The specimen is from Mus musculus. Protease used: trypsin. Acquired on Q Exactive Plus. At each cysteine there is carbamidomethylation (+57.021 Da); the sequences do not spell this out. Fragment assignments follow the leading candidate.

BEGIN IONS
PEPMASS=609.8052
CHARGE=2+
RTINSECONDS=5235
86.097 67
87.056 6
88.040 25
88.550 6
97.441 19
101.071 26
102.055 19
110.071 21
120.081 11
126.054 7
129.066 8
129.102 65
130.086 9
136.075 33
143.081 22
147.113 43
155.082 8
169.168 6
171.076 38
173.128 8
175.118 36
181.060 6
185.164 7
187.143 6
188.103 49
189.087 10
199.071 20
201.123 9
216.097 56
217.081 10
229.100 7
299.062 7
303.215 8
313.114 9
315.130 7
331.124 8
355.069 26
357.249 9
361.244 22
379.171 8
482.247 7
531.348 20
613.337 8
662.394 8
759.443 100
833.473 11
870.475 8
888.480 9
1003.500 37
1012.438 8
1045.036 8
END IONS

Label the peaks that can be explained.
{"immonium L/I": 86.097, "a1": 87.056, "immonium D": 88.040, "immonium E": 102.055, "y1-H2O": 129.102, "y1-NH3": 130.086, "y1": 147.113, "a2": 188.103, "internal-TD-CO": 189.087, "b2-NH3": 199.071, "b2": 216.097, "internal-TD": 217.081, "internal-PM": 229.100, "b3-H2O": 313.114, "b3": 331.124, "y3": 361.244, "y5": 531.348, "internal-PMGITL": 613.337, "y6": 662.394, "y7": 759.443, "y8-H2O": 870.475, "y8": 888.480}

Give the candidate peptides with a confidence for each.
1) NTDEPMGITLK, confident, 99%

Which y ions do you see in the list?
y1, y3, y5, y6, y7 and y8.

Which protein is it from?
Peripheral plasma membrane protein CASK (Cask, O70589), residues 496 to 506.

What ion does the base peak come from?
You are looking at y7 at m/z 759.443, which corresponds to the last 7 residues (PMGITLK), charge 1+.

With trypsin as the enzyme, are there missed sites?
None were missed.